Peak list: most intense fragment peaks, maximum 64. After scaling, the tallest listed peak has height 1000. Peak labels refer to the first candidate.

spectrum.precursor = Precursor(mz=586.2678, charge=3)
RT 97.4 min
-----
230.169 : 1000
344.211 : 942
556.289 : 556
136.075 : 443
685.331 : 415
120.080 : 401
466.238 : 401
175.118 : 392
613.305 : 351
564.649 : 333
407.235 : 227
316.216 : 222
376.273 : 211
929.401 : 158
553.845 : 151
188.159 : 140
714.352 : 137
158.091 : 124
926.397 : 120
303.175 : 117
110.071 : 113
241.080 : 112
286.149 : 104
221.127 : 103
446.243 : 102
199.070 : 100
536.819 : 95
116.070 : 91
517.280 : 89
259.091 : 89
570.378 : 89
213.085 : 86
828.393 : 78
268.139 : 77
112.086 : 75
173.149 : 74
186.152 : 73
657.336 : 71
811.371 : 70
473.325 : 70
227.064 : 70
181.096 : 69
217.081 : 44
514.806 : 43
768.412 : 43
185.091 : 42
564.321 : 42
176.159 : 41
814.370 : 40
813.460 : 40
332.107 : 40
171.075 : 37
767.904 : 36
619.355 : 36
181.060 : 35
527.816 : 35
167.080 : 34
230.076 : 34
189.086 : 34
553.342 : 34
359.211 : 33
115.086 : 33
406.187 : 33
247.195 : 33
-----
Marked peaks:
175.118  y1 +R
303.175  y2 +Q
466.238  y3 +Y
613.305  y4 +F
714.352  y5 +T
828.393  y6 +N
344.211  b1 +(tmt)-N
556.289  b3 +PD
685.331  b4 +E
814.370  b5 +E
929.401  b6 +D
158.091  y1-NH3
286.149  y2-NH3
811.371  y6-NH3
406.187  y6-NH3++
926.397  y7-NH3
316.216  a1
657.336  a4
185.091  internal-PD-CO
213.085  internal-PD
230.076  internal-DN
241.080  internal-EE-H2O
259.091  internal-EE
112.086  imm R-NH3
120.080  imm F
136.075  imm Y
230.169  intact tag
First choice: (tmt)-NPDEEDNTFYQR, 99%
Modified residues: a TMT 6/10/11-plex tag on the N-terminus | Elemental formula: C72[13C]4H110N19[15N]O28 | Monoisotopic mass: 1755.7903 Da | Error: -5.0 ppm | Explained intensity: 69% | Source protein: Latexin (Lxn, Q64361) | Protein's organism: Rattus norvegicus | Measured neutral mass: 1755.782 Da

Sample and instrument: The study's record names Mus musculus and Rattus norvegicus. Digestion: trypsin. Instrument = Q Exactive HF.